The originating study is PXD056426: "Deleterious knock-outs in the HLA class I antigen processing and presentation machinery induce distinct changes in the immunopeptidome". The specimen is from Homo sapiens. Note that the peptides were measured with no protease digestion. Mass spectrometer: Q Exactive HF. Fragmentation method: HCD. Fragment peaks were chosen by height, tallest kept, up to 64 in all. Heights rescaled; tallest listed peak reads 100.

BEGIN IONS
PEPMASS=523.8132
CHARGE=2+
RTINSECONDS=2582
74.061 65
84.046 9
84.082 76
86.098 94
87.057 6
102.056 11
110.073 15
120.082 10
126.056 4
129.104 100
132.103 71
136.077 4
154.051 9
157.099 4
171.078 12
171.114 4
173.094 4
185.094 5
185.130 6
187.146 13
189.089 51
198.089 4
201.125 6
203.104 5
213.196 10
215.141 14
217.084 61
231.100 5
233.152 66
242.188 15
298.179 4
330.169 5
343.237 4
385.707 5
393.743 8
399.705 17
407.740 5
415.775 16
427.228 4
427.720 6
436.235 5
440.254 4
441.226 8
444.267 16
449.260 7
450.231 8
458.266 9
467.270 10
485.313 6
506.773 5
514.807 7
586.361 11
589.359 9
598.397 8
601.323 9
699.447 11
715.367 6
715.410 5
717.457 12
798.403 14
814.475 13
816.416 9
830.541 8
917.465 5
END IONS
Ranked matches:
- SELKKEVTL (99%)
PTMs: none | Precursor mass error: +9.5 ppm | Matched intensity: 63% | Source protein: Nuclear pore complex protein Nup160 (NUP160, Q12769) | Taxon: Homo sapiens | Precursor neutral mass: 1045.612 Da | Order not fixed by the main ion series: S1-E2
Fragment ions: imm T 74.061 | imm E-H2O 84.046 | imm K-NH3 84.082 | imm L/I 86.098 | imm E 102.056 | y(1)+ 132.103 | a(2)+ 189.089 | internal VT 201.125 | y(2)-H2O+ 215.141 | b(2)+ 217.084 | y(2)+ 233.152 | b(3)+ 330.169 | b(7)++ 407.740 | y(7)++ 415.775 | b(4)-H2O+ 440.254 | b(8)-H2O++ 449.260 | b(4)+ 458.266 | internal KKEV 485.313 | parent-H2O++ 514.807 | b(5)+ 586.361 | y(5)+ 589.359 | y(6)-H2O+ 699.447 | b(6)+ 715.410 | y(6)+ 717.457 | b(7)+ 814.475 | y(7)+ 830.541
Likely co-fragmented peptide: KLTEENTTL, 2+, precursor 524.79. Ions: b(2)+ 242.188 | b(3)+ 343.237 | b(5)+ 601.323 | b(6)+ 715.367 | b(7)+ 816.416 | b(8)+ 917.465